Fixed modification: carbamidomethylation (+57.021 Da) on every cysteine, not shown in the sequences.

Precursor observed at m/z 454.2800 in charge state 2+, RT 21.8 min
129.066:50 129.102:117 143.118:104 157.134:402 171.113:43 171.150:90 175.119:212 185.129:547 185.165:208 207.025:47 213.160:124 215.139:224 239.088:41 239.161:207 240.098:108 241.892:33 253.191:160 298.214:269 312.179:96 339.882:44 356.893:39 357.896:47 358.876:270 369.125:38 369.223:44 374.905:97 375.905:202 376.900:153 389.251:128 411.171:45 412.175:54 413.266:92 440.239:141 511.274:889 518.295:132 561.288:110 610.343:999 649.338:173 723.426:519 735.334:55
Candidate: ALIVAQHR (confident)
Mods: none
Matched intensity: 62%
Source protein: Chromodomain-helicase-DNA-binding protein 1-like (CHD1L, Q86WJ1)
Protein positions: 799-806
Taxon: Homo sapiens
Measured neutral mass: 906.545 Da
Ions assigned: internal-VA-CO = 143.118, a2 = 157.134, internal-VA = 171.113, y1 = 175.119, b2 = 185.129, internal-IV-CO = 185.165, internal-IV = 213.160, b3 = 298.214, y2 = 312.179, y3 = 440.239, y4 = 511.274, y5 = 610.343, y6 = 723.426

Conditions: The biological source of the sample is Homo sapiens. Fragmentation: HCD.